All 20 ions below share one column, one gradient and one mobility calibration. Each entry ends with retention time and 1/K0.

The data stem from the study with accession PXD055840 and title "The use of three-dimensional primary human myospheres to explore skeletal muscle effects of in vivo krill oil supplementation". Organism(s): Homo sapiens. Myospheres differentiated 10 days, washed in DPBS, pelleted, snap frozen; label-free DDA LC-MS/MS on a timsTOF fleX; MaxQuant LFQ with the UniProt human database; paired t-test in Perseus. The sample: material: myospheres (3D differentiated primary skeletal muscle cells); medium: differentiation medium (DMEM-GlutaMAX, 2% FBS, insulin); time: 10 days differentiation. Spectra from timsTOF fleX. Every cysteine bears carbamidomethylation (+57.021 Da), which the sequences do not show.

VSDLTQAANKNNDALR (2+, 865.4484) RT 29.8 min; 1/K0 = 1.102
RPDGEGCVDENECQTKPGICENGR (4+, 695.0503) RT 23.5 min; 1/K0 = 0.867
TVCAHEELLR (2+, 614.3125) RT 28.2 min; 1/K0 = 0.930
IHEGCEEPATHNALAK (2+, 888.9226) RT 15.2 min; 1/K0 = 1.077
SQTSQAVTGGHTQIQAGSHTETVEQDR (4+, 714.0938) RT 25.7 min; 1/K0 = 0.927
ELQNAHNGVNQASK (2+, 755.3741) RT 7.8 min; 1/K0 = 0.966
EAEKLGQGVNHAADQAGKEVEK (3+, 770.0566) RT 28.9 min; 1/K0 = 1.010
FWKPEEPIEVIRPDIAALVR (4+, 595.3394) RT 41.2 min; 1/K0 = 0.933
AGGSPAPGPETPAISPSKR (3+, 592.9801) RT 30.9 min; 1/K0 = 0.861
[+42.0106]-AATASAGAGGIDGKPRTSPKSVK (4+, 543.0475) RT 22.4 min; 1/K0 = 0.858
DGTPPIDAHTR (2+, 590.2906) RT 18.2 min; 1/K0 = 0.873
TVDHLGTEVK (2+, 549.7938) RT 17.7 min; 1/K0 = 0.855
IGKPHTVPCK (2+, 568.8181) RT 7.4 min; 1/K0 = 0.861
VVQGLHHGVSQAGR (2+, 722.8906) RT 9.5 min; 1/K0 = 0.982
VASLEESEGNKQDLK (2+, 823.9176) RT 22.7 min; 1/K0 = 1.054
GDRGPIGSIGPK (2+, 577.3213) RT 28.6 min; 1/K0 = 0.864
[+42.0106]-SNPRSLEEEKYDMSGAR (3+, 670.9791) RT 39.0 min; 1/K0 = 0.905
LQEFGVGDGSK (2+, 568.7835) RT 36.1 min; 1/K0 = 0.879
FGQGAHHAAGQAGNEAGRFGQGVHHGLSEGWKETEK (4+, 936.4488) RT 35.6 min; 1/K0 = 1.130
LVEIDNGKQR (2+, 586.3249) RT 16.0 min; 1/K0 = 0.903